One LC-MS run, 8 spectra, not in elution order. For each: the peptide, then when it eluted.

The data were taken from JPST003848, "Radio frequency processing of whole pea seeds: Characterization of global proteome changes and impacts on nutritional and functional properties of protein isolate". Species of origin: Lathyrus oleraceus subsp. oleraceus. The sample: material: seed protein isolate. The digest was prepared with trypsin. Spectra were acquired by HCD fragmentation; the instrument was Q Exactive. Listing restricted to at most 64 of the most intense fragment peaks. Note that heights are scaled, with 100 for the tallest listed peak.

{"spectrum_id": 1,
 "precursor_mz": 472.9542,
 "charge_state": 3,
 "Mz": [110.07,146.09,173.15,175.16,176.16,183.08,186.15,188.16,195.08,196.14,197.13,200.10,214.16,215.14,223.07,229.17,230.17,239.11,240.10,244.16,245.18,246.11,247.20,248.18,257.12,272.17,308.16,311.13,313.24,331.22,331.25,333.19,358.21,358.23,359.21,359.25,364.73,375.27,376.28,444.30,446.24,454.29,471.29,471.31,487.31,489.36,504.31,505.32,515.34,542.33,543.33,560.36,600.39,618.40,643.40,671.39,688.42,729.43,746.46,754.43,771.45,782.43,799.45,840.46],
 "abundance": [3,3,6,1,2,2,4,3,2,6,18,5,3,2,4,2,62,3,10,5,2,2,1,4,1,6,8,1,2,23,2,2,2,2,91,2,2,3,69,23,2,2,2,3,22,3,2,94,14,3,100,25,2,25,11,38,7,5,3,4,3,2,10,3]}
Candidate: [TMT6plex]-ELAQQIEK[TMT6plex]
Confidence in the match: 0.99
Other possibilities: none in contention
Marked peaks: [(200.10, "int. AQ"), (230.17, "whole tag"), (244.16, "y2-H2O++"), (257.12, "int. QQ"), (331.22, "a1"), (359.21, "b1"), (359.25, "y1-NH3"), (364.73, "y4-H2O++"), (376.28, "y1"), (444.30, "a2"), (454.29, "b2-H2O"), (487.31, "y2-H2O"), (505.32, "y2"), (515.34, "a3"), (543.33, "b3"), (600.39, "y3-H2O"), (618.40, "y3"), (643.40, "a4"), (671.39, "b4"), (729.43, "y4-NH3"), (746.46, "y4"), (771.45, "a5"), (782.43, "b5-NH3"), (799.45, "b5")]
Recorded at 42.8 min

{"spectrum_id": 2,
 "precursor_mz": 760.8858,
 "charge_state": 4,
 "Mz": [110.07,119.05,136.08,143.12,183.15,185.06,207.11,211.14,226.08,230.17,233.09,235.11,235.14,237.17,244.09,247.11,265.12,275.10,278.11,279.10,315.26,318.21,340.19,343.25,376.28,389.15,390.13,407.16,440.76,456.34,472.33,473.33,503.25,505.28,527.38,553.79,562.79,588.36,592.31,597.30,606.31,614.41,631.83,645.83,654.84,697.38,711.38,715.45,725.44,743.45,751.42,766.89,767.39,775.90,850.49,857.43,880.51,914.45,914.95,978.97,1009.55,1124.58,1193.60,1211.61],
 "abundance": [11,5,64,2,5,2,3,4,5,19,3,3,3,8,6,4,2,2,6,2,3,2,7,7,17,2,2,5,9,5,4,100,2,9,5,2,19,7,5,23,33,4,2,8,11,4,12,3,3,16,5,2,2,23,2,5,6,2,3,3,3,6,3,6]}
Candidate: [TMT6plex]-IIASEHEDSPLEYNEYAVYDPK[TMT6plex]
Confidence in the match: 0.99
Other possibilities: none in contention
Marked peaks: [(110.07, "imm(H)"), (136.08, "imm(Y)"), (183.15, "int. PL-CO"), (207.11, "int. YA-CO"), (211.14, "int. PL"), (226.08, "int. NE-H2O"), (230.17, "whole tag"), (235.11, "int. YA"), (237.17, "y2++"), (244.09, "int. NE"), (278.11, "int. YN"), (279.10, "int. YD"), (315.26, "a1"), (340.19, "int. PLE"), (343.25, "b1"), (376.28, "y1"), (389.15, "int. EYN-H2O"), (407.16, "int. EYN"), (440.76, "b6++"), (456.34, "b2"), (473.33, "y2"), (503.25, "int. PLEY"), (505.28, "b7++"), (527.38, "b3"), (553.79, "b8-H2O++"), (562.79, "b8++"), (588.36, "y3"), (597.30, "b9-H2O++"), (606.31, "b9++"), (614.41, "b4"), (645.83, "b10-H2O++"), (654.84, "b10++"), (711.38, "b11++"), (715.45, "a5"), (725.44, "b5-H2O"), (743.45, "b5"), (751.42, "y4"), (766.89, "b12-H2O++"), (767.39, "b12-H2O++ iso1"), (775.90, "b12++"), (850.49, "y5"), (857.43, "b13++"), (880.51, "b6"), (914.45, "b14++"), (914.95, "b14++ iso1"), (978.97, "b15++"), (1009.55, "b7"), (1124.58, "b8"), (1193.60, "b9-H2O"), (1211.61, "b9")]
Recorded at 63.4 min

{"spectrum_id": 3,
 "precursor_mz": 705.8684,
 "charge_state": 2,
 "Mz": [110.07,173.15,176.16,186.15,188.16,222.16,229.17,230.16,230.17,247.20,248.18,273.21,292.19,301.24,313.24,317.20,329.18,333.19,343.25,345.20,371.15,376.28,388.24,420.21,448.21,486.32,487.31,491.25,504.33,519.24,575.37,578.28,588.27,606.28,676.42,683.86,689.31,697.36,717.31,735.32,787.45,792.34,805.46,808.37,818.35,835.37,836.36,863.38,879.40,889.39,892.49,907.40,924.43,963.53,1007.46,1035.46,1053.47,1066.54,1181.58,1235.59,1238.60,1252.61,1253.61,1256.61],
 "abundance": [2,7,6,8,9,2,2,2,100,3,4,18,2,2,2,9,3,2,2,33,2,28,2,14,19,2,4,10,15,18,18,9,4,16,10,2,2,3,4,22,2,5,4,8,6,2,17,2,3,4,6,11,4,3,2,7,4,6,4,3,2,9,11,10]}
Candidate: [TMT6plex]-DCASETAQK[TMT6plex]
Confidence in the match: 0.99
Other possibilities: none in contention
Marked peaks: [(230.17, "whole tag"), (317.20, "a1"), (345.20, "b1"), (376.28, "y1"), (420.21, "a2"), (448.21, "b2"), (486.32, "y2-H2O"), (487.31, "y2-NH3"), (491.25, "a3"), (504.33, "y2"), (519.24, "b3"), (575.37, "y3"), (578.28, "a4"), (588.27, "b4-H2O"), (606.28, "b4"), (676.42, "y4"), (697.36, "precursor-NH3++"), (717.31, "b5-H2O"), (735.32, "b5"), (787.45, "y5-H2O"), (805.46, "y5"), (808.37, "a6"), (818.35, "b6-H2O"), (836.36, "b6"), (879.40, "a7"), (889.39, "b7-H2O"), (892.49, "y6"), (907.40, "b7"), (963.53, "y7"), (1007.46, "a8"), (1035.46, "b8"), (1066.54, "y8")]
Recorded at 33.9 min

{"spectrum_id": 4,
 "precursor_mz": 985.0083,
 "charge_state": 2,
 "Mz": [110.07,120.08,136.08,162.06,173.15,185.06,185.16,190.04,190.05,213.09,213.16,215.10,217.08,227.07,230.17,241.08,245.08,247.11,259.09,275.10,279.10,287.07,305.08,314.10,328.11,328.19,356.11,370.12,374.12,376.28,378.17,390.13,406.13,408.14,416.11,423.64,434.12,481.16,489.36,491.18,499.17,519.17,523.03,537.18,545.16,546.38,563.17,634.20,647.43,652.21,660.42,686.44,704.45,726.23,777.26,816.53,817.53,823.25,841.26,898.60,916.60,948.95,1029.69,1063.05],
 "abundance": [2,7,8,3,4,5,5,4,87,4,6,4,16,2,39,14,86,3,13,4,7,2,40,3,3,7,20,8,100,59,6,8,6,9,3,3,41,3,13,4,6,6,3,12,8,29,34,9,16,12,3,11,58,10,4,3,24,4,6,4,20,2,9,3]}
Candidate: [Acetyl]-M[Oxidation]DEEYDVIVLGTGLK[TMT6plex]
Confidence in the match: 0.99
Other possibilities: none in contention
Marked peaks: [(136.08, "imm(Y)"), (162.06, "a1"), (185.16, "int. VI-CO"), (190.05, "b1"), (213.16, "int. VI"), (215.10, "int. DV"), (217.08, "int. DE-CO"), (227.07, "int. DE-H2O"), (230.17, "whole tag"), (241.08, "b2-CH4SO"), (245.08, "int. DE"), (259.09, "int. EE"), (279.10, "int. YD"), (287.07, "b2-H2O"), (305.08, "b2"), (328.19, "int. DVI"), (356.11, "int. DEE-H2O"), (370.12, "b3-CH4SO"), (374.12, "int. DEE"), (376.28, "y1"), (378.17, "int. YDV"), (390.13, "int. EYD-H2O"), (406.13, "a3"), (408.14, "int. EYD"), (416.11, "b3-H2O"), (434.12, "b3"), (489.36, "y2"), (499.17, "b4-CH4SO"), (537.18, "int. DEEY"), (545.16, "b4-H2O"), (546.38, "y3"), (563.17, "b4"), (647.43, "y4"), (686.44, "y5-H2O"), (704.45, "y5"), (726.23, "b5"), (777.26, "b6-CH4SO"), (817.53, "y6"), (823.25, "b6-H2O"), (841.26, "b6"), (898.60, "y7-H2O"), (916.60, "y7"), (1029.69, "y8")]
Recorded at 85.3 min

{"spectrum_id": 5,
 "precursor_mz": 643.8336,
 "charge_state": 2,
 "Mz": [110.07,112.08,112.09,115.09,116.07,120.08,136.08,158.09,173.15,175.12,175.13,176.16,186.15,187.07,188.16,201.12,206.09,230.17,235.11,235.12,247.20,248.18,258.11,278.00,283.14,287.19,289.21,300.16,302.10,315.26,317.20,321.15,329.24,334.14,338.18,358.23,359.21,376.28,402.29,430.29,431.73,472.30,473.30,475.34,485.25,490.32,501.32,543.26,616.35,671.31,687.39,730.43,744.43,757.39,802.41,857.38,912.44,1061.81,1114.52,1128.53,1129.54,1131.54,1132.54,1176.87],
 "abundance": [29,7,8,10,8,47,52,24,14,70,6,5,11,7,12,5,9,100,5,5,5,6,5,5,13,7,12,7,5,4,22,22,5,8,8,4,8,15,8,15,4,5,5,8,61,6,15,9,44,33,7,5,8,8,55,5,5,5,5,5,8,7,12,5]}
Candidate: [TMT6plex]-SLADADFYR
Confidence in the match: 0.99
Other possibilities: none in contention
Marked peaks: [(112.09, "imm(R-NH3)"), (120.08, "imm(F)"), (136.08, "imm(Y)"), (158.09, "y1-NH3"), (175.12, "y1"), (187.07, "int. AD"), (230.17, "whole tag"), (258.11, "int. ADA"), (289.21, "a1"), (300.16, "int. LAD"), (302.10, "int. DAD"), (317.20, "b1"), (321.15, "y2-NH3"), (334.14, "int. ADF"), (338.18, "y2"), (402.29, "a2"), (430.29, "b2"), (485.25, "y3"), (501.32, "b3"), (616.35, "b4"), (671.31, "y5"), (687.39, "b5"), (802.41, "b6"), (857.38, "y7")]
Recorded at 48.2 min

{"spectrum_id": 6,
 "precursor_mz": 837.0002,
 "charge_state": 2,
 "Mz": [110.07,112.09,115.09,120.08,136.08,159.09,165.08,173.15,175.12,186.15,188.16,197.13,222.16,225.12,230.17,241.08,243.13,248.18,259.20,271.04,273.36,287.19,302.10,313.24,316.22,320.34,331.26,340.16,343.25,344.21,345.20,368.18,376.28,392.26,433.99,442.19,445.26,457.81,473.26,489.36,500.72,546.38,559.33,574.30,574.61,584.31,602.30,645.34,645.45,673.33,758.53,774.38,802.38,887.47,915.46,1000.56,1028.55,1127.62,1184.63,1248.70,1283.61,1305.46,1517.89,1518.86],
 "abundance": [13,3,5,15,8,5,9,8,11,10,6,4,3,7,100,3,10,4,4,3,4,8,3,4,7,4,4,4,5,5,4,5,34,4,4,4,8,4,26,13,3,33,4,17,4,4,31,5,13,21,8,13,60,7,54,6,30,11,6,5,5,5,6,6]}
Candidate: [TMT6plex]-GGEEAELLVGLK[TMT6plex]
Confidence in the match: 0.99
Other possibilities: none in contention
Marked peaks: [(225.12, "int. EL-H2O"), (230.17, "whole tag"), (243.13, "int. EL"), (259.20, "a1"), (287.19, "b1"), (316.22, "a2"), (344.21, "b2"), (376.28, "y1"), (445.26, "a3"), (473.26, "b3"), (489.36, "y2"), (546.38, "y3"), (574.30, "a4"), (602.30, "b4"), (645.34, "a5"), (645.45, "y4"), (673.33, "b5"), (758.53, "y5"), (774.38, "a6"), (802.38, "b6"), (887.47, "a7"), (915.46, "b7"), (1028.55, "b8"), (1127.62, "b9"), (1184.63, "b10")]
Recorded at 64.9 min

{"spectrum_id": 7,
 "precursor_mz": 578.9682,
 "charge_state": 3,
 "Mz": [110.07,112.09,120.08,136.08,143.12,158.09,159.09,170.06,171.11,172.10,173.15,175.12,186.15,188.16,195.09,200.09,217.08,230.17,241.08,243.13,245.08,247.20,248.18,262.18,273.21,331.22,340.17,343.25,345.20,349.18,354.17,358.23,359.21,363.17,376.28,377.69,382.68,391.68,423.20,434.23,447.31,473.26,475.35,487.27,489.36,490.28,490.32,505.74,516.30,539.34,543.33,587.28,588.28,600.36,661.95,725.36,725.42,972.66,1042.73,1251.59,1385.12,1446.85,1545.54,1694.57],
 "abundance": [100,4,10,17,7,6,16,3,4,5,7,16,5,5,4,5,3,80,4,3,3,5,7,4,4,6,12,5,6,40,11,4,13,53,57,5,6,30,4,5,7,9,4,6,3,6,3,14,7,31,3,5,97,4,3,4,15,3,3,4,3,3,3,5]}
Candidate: [TMT6plex]-EGGDHGLDWYK[TMT6plex]
Confidence in the match: 0.99
Other possibilities: none in contention
Marked peaks: [(110.07, "imm(H)"), (136.08, "imm(Y)"), (143.12, "int. GL-CO"), (159.09, "imm(W)"), (171.11, "int. GL"), (195.09, "int. HG"), (230.17, "whole tag"), (331.22, "a1"), (354.17, "b5-H2O++"), (359.21, "b1"), (363.17, "b5++"), (376.28, "y1"), (382.68, "b6-H2O++"), (391.68, "b6++"), (423.20, "int. DHGL"), (473.26, "b3"), (505.74, "b8++"), (539.34, "y2"), (588.28, "b4"), (725.42, "y3")]
Recorded at 44.5 min

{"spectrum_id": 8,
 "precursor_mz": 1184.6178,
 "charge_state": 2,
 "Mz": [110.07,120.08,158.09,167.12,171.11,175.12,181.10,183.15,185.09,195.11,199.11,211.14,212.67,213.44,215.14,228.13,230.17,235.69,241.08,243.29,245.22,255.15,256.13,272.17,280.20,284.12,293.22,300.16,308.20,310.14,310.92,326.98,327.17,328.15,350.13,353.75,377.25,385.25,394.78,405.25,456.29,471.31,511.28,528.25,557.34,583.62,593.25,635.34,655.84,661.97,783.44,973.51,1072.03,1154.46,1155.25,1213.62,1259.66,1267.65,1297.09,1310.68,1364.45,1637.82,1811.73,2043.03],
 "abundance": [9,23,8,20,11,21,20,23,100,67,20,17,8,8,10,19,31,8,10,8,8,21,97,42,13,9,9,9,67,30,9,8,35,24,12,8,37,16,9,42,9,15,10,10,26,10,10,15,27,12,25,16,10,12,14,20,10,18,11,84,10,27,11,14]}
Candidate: [Acetyl]-AAAAPPPLPTEPPTTMPETALPR
Confidence in the match: 0.99
Other possibilities: none in contention
Marked peaks: [(158.09, "y1-NH3"), (167.12, "int. PP-CO"), (171.11, "int. PT-CO"), (175.12, "y1"), (181.10, "int. PT-H2O"), (183.15, "int. PL-CO"), (185.09, "b2"), (195.11, "int. PP"), (199.11, "int. PT"), (211.14, "int. PL"), (228.13, "a3"), (255.15, "y2-NH3"), (256.13, "b3"), (272.17, "y2"), (300.16, "int. PTT"), (308.20, "int. PPL"), (310.14, "int. PTE-H2O"), (327.17, "b4"), (328.15, "int. PTE"), (385.25, "y3"), (405.25, "int. PPPL"), (456.29, "y4"), (528.25, "int. PPTTM"), (557.34, "y5"), (635.34, "int. PPLPTE"), (655.84, "y12++"), (783.44, "y7"), (1213.62, "y11"), (1310.68, "y12"), (1637.82, "y15")]
Recorded at 77.2 min